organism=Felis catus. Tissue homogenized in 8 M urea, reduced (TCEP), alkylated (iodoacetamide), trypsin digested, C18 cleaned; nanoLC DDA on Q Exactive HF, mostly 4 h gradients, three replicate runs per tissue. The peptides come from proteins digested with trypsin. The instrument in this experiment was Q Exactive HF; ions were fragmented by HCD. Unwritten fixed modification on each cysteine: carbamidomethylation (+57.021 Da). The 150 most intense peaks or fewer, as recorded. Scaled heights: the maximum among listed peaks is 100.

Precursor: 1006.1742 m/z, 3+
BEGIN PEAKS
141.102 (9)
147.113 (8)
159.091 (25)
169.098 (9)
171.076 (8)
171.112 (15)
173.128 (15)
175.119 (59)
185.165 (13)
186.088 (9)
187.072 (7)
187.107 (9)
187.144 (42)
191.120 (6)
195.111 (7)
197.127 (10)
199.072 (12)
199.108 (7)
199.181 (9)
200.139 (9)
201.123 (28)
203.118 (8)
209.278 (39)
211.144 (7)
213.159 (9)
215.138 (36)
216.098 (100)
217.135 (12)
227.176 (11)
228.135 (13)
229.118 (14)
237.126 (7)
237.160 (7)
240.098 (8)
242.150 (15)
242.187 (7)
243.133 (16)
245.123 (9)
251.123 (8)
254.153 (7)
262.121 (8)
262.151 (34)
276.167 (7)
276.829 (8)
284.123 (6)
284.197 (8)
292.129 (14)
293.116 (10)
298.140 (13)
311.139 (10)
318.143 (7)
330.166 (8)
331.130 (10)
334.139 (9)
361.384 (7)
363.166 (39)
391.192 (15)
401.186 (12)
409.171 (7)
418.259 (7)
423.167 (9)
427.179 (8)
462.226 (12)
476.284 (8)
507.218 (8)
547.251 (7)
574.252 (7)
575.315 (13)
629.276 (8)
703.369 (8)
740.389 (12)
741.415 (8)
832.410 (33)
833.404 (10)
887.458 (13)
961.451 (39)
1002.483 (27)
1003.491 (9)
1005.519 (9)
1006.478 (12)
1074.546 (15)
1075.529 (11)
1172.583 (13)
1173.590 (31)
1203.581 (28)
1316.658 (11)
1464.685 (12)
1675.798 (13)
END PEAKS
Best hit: TNFMYQVDTLKDMLLELEEQLAESR (very strong, 99%)
Modifications: none | Calculated mass: 3015.4569 Da | Matched intensity: 36% | From protein: LRR binding FLII interacting protein 1 (LRRFIP1, A0ABI7WZS2) | Observed mass: 3015.501 Da | Residues the ladder does not order: T1-N2, M4-K11, D12-L14
Identified fragments:
b2+	216.098
y1+	175.119
b3+	363.166
y8+	961.451
y2+	262.151
y7+	832.410
y10+	1203.581
y9+	1074.546
y3+	391.192
y5+	575.315
y14+	1675.798
b2-NH3+	199.072
y4+	462.226
y11+	1316.658
internal-MYQ	423.167
y2-NH3+	245.123
internal-DTL	330.166
y6+	703.369